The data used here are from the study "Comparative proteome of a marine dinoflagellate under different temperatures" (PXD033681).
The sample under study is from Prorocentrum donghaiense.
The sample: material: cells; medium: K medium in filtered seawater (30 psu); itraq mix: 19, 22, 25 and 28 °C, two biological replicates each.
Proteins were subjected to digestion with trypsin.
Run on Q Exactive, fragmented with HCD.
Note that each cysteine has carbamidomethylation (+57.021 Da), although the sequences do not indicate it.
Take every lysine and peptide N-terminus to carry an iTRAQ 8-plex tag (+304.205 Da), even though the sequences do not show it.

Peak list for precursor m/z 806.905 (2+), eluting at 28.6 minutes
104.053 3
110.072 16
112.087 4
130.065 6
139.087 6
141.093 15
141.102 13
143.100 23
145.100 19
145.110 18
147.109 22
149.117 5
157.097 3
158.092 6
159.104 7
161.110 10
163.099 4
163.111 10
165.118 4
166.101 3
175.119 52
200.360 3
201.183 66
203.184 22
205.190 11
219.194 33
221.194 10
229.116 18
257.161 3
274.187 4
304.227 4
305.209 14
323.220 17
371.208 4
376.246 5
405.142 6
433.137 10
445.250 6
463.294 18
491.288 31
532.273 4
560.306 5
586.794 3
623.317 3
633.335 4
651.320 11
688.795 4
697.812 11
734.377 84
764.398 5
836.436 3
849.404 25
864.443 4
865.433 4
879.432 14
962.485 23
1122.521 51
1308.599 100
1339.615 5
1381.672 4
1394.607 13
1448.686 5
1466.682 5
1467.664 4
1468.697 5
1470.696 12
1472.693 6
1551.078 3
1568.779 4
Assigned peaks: y1 (175.119); y2 (274.187); y4 (445.250); y7 (734.377); y8 (849.404); y9 (962.485); y10 (1122.521); b1 (491.288); b2 (651.320); b3 (764.398); b4 (879.432); b9 (1339.615); y1-17 (158.092); y2-17 (257.161); y3-17 (371.208); a1 (463.294); a2 (623.317); immonium R-17 (112.087); whole tag (305.209)
ID: WCIDSTTGNVR (confidence 99%)
PTMs: only the fixed ones; Calculated mass: 1611.7982 Da; Share of listed intensity explained: 38%; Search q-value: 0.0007; Observed mass: 1611.795 Da; Order not fixed by the main ion series: S5-T7, G8-N9